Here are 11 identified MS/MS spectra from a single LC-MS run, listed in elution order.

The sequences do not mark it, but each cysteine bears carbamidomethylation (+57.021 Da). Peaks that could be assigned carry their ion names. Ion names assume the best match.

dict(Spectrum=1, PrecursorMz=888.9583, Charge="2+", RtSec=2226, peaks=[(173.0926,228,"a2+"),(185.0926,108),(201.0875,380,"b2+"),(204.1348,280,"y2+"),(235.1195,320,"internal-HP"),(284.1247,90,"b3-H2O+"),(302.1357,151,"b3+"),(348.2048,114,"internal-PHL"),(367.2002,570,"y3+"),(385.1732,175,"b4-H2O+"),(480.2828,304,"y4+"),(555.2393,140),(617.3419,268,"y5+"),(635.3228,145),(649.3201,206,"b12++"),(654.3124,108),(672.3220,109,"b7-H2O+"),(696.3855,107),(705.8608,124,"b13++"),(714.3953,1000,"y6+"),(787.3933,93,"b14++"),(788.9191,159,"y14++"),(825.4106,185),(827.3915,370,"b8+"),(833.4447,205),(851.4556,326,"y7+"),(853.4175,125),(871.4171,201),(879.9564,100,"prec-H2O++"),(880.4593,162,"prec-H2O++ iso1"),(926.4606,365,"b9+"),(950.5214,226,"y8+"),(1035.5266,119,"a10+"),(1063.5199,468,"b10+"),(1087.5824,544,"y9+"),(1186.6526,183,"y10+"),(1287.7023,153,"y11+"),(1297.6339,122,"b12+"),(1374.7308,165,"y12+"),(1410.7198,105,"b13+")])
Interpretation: AETTSTVHVHPHLYGK, firm, 99%
Formula: C79H121N23O24
Precursor error: +3.7 ppm
Intensity explained: 86%
Order taken from the database: A1-E2, G15-K16

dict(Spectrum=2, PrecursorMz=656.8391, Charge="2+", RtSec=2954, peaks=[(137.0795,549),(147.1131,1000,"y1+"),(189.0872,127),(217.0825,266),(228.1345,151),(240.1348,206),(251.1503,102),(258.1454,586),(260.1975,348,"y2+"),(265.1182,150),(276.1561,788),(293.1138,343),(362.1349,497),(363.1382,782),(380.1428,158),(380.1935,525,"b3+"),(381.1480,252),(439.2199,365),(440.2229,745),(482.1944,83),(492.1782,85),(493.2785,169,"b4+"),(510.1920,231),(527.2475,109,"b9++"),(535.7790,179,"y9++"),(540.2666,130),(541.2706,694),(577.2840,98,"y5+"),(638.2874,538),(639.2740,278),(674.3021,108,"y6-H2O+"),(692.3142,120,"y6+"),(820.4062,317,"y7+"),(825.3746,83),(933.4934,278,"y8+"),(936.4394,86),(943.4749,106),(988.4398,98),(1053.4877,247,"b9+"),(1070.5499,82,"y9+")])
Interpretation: [+42.0106]-SIHIKDSDDLK, firm, 99%
Formula: C56H93N15O21
Precursor error: -2.6 ppm
Intensity explained: 30%
From protein: Thioredoxin (778509, A0FDR1)
Protein positions: 2-12
Order taken from the database: S1-I2, S7-D9

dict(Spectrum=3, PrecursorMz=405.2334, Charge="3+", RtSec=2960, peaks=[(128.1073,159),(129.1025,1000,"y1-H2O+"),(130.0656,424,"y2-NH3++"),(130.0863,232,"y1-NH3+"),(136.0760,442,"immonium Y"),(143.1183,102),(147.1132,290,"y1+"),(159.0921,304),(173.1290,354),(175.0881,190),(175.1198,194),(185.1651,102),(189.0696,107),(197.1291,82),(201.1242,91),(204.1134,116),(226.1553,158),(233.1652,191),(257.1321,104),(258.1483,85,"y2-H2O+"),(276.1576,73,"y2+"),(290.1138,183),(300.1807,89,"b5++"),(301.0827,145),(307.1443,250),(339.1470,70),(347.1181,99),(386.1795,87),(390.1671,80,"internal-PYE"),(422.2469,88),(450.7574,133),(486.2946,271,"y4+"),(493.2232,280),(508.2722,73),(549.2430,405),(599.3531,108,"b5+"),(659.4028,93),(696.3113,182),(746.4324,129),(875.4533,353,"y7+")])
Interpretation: LPKPYEPIEK, firm, 99%
Formula: C58H92N12O16
Precursor error: +2.4 ppm
Intensity explained: 44%
Order taken from the database: L1-K3, P4-Y5, P7-I8

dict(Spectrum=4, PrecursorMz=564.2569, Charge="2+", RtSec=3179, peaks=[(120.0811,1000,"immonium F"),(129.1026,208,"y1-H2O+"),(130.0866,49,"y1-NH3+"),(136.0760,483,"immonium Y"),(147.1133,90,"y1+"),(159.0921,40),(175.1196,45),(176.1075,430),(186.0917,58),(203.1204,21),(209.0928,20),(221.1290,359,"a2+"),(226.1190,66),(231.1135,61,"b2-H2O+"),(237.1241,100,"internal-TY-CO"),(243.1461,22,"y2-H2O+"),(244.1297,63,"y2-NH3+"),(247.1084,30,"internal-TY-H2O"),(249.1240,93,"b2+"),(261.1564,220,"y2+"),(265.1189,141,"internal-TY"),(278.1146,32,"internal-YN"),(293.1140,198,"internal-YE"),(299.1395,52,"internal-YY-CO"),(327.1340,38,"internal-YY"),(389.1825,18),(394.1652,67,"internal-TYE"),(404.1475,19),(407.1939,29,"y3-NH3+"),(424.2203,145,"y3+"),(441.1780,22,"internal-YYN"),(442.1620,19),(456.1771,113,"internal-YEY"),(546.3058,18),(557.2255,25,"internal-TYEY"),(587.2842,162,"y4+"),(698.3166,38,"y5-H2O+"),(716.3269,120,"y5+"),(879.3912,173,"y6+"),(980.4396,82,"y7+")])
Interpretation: FTYEYYNK, firm, 99%
Formula: C55H70N10O16
Precursor error: +1.9 ppm
Intensity explained: 85%
Order taken from the database: none

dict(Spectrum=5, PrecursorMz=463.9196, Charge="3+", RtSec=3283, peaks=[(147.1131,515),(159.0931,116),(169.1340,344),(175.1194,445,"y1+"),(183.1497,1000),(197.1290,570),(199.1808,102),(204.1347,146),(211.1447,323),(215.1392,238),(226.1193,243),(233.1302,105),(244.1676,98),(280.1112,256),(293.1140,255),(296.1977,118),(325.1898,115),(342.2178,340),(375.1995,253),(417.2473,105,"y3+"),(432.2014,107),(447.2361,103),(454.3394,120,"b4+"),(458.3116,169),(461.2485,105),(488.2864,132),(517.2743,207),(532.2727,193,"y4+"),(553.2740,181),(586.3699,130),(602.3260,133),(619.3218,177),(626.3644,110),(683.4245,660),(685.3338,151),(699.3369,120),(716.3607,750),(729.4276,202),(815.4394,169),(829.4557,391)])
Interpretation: KLVLM[+15.9949]EQDLER, good, 90%
Formula: C59H104N16O20S
Precursor error: +2.6 ppm
Intensity explained: 9%
From protein: Tropomyosin-2 (100101174, A0A8R2R7U2)
Protein positions: 168-178
Order taken from the database: K1-L4, M5-Q7, L9-E10

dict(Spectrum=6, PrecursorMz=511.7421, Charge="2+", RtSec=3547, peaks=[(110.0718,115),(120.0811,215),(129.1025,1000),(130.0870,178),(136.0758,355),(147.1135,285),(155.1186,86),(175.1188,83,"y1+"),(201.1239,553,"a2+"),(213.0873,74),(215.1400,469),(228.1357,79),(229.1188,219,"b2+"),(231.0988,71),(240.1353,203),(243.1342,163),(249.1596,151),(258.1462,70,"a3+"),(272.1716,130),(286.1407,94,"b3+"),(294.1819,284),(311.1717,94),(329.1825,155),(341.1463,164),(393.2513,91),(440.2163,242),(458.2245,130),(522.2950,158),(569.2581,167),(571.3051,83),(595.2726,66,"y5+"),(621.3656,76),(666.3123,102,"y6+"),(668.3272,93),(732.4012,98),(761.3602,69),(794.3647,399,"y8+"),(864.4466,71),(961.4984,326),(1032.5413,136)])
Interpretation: DIGAAMGTMR, firm, 99%
Formula: C40H71N13O14S2
Precursor error: +1.1 ppm
Intensity explained: 21%
From protein: H/ACA ribonucleoprotein complex subunit 2 (732976, Q1HPV4)
Protein positions: 116-125
Order taken from the database: D1-I2, M6-M9
Another precursor seems to contribute: LEEKAPDQVEVFK (3+, m/z 511.27): y1+ 147.11, b2+ 243.13, y2+ 294.18, y3+ 393.25, y4+ 522.30, y5+ 621.37, y7+ 864.45, y8+ 961.50, y9+ 1032.54

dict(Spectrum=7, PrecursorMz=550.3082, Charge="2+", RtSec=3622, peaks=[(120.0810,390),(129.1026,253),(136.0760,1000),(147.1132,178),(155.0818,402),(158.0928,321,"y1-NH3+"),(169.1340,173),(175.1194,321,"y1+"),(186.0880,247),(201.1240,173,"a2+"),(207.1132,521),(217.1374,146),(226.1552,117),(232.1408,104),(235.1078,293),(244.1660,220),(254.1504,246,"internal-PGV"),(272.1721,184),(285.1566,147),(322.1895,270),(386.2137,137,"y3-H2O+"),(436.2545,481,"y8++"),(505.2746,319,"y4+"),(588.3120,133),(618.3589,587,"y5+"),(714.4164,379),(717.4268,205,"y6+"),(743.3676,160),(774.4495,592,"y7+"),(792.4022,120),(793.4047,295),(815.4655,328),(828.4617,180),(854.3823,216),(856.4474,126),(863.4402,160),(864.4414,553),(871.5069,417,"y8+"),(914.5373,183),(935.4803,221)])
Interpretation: IDPGVLTQTR, firm, 99%
Formula: C47H82N14O16
Precursor error: -1.3 ppm
Intensity explained: 33%
From protein: E3 ubiquitin-protein ligase (A0A8R2LUB2)
Protein positions: 150-159
Order taken from the database: I1-D2, T7-T9

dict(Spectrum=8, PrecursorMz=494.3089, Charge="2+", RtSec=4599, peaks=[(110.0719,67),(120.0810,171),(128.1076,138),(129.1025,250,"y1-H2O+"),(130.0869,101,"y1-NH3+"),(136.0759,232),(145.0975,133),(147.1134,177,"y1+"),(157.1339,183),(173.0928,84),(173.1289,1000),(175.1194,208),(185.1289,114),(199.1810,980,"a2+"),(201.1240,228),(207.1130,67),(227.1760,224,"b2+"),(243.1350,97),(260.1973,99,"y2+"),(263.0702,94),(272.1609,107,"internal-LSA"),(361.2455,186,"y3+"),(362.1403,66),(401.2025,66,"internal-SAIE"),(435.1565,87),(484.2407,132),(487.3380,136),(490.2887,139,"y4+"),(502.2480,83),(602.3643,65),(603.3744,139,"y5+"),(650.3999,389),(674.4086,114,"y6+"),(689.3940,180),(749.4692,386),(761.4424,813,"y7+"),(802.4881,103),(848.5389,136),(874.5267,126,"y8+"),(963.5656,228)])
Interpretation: LLSAIETLK, firm, 99%
Formula: C45H82N10O14
Precursor error: +2.1 ppm
Intensity explained: 42%
From protein: Valine--tRNA ligase (A0A8R1WFH8)
Protein positions: 1028-1036
Order taken from the database: none
Another precursor seems to contribute: TVTAM[+15.9949]DVVYALKR (3+, m/z 494.94): y1+ 175.12, b2+ 201.12, y4+ 487.34, y5+ 650.40, y6+ 749.47, y7+ 848.54, y8+ 963.57

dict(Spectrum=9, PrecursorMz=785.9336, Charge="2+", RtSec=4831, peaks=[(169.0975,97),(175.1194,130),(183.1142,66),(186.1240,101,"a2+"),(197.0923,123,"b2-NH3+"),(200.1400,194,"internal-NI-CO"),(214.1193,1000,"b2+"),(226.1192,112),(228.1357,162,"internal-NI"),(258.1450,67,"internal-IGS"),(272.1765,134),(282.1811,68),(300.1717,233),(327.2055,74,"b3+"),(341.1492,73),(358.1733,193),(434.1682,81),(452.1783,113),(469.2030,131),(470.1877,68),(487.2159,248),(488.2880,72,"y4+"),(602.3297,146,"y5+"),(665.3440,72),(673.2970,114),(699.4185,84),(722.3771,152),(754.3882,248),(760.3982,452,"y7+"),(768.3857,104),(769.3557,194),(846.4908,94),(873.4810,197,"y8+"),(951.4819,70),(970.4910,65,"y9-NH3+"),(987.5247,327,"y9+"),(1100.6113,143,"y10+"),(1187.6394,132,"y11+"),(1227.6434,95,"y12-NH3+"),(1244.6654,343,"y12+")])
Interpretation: VNIGSLNLSANNNIK, firm, 99%
Formula: C66H115N21O23
Precursor error: +3.3 ppm
Intensity explained: 56%
Order taken from the database: V1-N2, S9-A10, N12-K15

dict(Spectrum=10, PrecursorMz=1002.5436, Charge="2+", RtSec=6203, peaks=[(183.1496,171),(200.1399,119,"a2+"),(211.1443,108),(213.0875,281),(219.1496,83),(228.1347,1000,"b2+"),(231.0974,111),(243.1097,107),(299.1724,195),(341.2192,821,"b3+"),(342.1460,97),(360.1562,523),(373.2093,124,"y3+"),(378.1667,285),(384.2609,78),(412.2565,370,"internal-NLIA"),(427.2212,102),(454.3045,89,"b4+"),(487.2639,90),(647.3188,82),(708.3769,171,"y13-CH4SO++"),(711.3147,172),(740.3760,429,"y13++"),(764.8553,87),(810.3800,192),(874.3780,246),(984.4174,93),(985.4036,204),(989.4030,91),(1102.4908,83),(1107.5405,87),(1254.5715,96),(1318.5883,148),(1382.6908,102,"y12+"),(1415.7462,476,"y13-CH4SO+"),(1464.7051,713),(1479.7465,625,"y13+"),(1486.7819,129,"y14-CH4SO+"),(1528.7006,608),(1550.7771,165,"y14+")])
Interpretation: INLIAPPLYVM[+15.9949]TTSTPEK, good, 90%
Formula: C91H150N20O28S
Precursor error: +3.9 ppm
Intensity explained: 47%
From protein: Eukaryotic translation initiation factor 2 subunit 1 (693063, Q4TTE0)
Protein positions: 225-242
Order taken from the database: I1-N2, P7-T15, P16-K18
Another precursor seems to contribute: ETFVPLTDIDYPYM[+15.9949]RE (2+, m/z 1002.97): b2+ 231.10, b3+ 378.17, y5+ 711.31, y6+ 874.38, y7+ 989.40, y8+ 1102.49, y12+ 1528.70

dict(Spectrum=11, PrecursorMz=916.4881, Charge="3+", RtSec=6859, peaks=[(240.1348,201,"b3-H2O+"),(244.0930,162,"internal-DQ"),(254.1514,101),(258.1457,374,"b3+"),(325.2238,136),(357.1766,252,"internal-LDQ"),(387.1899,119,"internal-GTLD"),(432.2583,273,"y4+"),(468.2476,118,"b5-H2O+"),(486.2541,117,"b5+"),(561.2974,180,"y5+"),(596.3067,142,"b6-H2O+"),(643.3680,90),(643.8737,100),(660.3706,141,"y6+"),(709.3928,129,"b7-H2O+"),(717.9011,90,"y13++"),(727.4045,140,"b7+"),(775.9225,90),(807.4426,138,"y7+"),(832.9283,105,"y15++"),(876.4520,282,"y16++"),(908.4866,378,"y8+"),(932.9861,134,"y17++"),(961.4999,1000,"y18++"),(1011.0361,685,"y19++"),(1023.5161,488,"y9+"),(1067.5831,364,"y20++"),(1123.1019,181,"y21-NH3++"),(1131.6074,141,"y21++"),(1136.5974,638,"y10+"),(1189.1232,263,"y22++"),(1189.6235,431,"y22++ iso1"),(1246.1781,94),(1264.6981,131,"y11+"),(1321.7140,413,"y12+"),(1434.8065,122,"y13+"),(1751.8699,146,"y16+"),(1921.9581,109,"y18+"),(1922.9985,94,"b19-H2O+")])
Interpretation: VGTLDQLVGLSDDLGKLDTFVEGVTR, firm, 99%
Formula: C120H199N31O42
Precursor error: +1.3 ppm
Intensity explained: 93%
From protein: V-type proton ATPase subunit C (692828, Q2F673)
Protein positions: 44-69
Order taken from the database: V1-T3, G23-R26

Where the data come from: The material is from Bombyx mori. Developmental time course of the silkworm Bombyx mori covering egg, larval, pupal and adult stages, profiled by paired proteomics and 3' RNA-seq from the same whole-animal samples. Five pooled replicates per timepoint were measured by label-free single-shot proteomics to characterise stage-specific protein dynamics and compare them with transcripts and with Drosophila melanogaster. The sample: material: whole animal; time: pupa, day 3 post-pupation; stage: pupa. Protein digestion was performed with trypsin. Run on Orbitrap Exploris 480, fragmented with HCD.